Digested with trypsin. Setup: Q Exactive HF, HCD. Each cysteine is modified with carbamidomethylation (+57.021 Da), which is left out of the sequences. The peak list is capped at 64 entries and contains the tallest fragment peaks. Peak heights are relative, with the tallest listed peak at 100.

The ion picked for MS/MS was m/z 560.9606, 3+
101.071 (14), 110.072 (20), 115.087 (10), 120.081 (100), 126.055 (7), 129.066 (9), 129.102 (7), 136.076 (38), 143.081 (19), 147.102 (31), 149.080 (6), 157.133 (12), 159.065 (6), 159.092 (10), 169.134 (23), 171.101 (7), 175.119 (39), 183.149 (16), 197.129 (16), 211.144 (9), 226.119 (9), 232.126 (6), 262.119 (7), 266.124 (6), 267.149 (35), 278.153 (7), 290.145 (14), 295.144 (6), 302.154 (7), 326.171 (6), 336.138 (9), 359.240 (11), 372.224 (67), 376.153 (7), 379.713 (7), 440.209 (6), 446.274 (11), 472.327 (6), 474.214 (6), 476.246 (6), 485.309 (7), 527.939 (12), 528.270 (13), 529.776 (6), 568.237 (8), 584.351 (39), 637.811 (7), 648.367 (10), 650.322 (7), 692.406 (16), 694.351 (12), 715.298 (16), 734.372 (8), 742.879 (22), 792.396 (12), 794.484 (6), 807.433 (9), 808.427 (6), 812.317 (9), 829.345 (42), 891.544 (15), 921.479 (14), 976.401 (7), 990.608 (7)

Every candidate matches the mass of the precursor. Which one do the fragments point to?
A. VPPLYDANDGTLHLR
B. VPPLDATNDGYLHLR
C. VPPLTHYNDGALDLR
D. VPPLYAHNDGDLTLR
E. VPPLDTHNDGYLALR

E (VPPLDTHNDGYLALR). b and y ions with a match: 5 for A, 7 for B, 6 for C, 5 for D and 11 for E.

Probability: 99%
Marked peaks: 175.119 (y1), 359.240 (y3), 472.327 (y4), 692.406 (y6), 807.433 (y7), 921.479 (y8), 529.776 (y9^2), 637.811 (y11^2), 694.351 (y12^2), 742.879 (y13^2), 527.939 (y14^3), 197.129 (b2), 734.372 (y13-NH3^2), 169.134 (a2), 326.171 (PLD internal), 110.072 (Imm-H), 136.076 (Imm-Y), 528.270 (y14^3+i)